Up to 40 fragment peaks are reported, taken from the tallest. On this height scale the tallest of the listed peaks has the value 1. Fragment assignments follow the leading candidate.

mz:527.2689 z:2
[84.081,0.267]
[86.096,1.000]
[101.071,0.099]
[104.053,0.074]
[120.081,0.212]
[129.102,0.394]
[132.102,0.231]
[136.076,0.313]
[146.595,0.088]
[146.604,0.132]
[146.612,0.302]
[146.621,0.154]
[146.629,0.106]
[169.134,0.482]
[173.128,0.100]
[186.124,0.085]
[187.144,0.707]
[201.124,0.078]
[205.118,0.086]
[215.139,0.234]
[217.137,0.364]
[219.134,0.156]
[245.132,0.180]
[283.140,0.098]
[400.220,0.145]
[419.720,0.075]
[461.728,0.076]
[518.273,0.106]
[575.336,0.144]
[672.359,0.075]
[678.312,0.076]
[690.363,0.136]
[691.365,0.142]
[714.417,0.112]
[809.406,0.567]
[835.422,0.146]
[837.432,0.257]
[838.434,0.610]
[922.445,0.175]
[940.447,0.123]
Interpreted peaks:
132.10	y1
809.41	y7
940.45	y8
245.13	b2
922.45	b8
461.73	b8(2+)
217.14	a2
400.22	internal DGKV
84.08	immonium K-17
86.10	immonium L/I
104.05	immonium M
136.08	immonium Y
Best hit: LMDGKVYDI 90%
Molecular formula: C47H76N10O15S; Theoretical neutral mass: 1052.5212 Da; Intensity explained: 39%; Bonds covered: 3 of 8; Source protein: DnaJ homolog subfamily C member 14 (DNAJC14, Q6Y2X3); Taxon: Homo sapiens

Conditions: Material from Homo sapiens was analysed. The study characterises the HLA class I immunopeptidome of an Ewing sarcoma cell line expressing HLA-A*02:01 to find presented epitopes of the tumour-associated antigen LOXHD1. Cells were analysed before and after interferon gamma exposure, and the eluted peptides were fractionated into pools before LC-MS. Conditions of this sample: run type: fraction series; strain: SK-N-MC expressing HLA-A*02:01; material: cells; health: Ewing sarcoma; treatment: interferon gamma; dose: 100 IU/mL; time: 24 h; extract: HLA class I peptides (bb7.2 immunoprecipitation); fraction: 10. These peptides were analyzed without prior protease digestion. Instrument: Orbitrap Fusion, HCD.